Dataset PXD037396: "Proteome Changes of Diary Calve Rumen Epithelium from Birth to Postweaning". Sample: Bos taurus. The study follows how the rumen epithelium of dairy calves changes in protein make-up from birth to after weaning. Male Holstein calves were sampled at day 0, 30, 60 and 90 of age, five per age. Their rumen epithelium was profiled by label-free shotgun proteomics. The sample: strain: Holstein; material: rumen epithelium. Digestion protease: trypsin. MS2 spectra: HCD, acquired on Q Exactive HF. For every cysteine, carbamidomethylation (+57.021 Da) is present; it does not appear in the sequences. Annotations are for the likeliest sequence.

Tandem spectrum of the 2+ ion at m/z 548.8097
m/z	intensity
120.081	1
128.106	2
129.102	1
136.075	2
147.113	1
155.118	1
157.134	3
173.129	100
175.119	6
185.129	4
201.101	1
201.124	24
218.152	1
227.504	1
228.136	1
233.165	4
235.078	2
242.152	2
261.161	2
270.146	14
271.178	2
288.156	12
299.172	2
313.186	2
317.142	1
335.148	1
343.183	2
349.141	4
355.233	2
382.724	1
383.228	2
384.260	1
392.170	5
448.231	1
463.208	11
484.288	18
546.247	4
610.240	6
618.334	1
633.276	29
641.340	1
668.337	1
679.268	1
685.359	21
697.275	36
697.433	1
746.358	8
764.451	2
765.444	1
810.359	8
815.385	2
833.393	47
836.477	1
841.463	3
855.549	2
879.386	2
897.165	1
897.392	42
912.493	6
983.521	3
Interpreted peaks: y(1) (175.119) | y(6) (685.359) | y(6)++ (343.183) | y(8) (841.463) | y(9) (912.493) | y(10) (983.521) | b(2) (185.129) | b(4) (313.186) | y(6)-NH3 (668.337) | y(9)-NH3++ (448.231) | a(2) (157.134)
Rank 1: LAAGVPNTPTR (90%)
Molecular formula: C47H81N15O15
Calculated monoisotopic mass: 1095.6037 Da
Mass error: +1.1 ppm
Backbone bonds with an ion: 6 of 10
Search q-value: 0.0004
Protein match: Integrin beta (ITGB4, E1B864)
Protein positions: 1516-1526
Taxon: Bos taurus
Order not shown by the fragments: P6-T10
Further peaks fit a co-eluting peptide: SISISM[+15.9949]AGCR (2+, m/z 549.26): b(2) (201.124) | b(3) (288.156) | y(2) (335.148) | y(3) (392.170) | y(4) (463.208) | y(5) (610.240) | y(6) (697.275) | y(7) (810.359) | y(8) (897.392)